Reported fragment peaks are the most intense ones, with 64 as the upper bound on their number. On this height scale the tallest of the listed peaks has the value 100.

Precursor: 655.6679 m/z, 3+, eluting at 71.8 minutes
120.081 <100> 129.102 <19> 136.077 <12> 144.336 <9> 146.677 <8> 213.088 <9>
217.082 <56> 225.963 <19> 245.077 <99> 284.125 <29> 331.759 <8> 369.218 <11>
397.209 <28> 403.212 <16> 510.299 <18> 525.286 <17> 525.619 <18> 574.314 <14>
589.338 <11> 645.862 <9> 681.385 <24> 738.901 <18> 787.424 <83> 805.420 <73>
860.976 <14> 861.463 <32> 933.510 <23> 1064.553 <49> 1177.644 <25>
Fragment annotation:
120.081: Imm-F
245.077: b2
787.424: y14(2+)
805.420: y7
217.082: a2
1064.553: y9
284.125: int(PDA)
397.209: int(PDAI)
1177.644: y10
681.385: y12(2+)
933.510: y8
525.619: y14(3+)+i
738.901: y13(2+)
525.286: y14(3+)
403.212: y7(2+)
213.088: int(PD)
645.862: y11(2+)
Suggested sequence: DEFPDAIIMKPSEIFGR (0.99)
Theoretical neutral mass: 1963.9713 Da
Error: +5.3 ppm
Bonds covered: 9 of 16
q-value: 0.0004
Observed mass: 1963.982 Da
Residues the ladder does not order: D1-E2, P11-R17

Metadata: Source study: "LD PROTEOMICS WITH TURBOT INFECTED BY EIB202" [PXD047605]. This sample is of Scophthalmus maximus origin. Conditions of this sample: material: liver lipid droplets; time: 48 hours post-injection; treatment: PBS injection (control). The protease used was trypsin. Acquisition details: instrument Q Exactive HF, fragmentation HCD.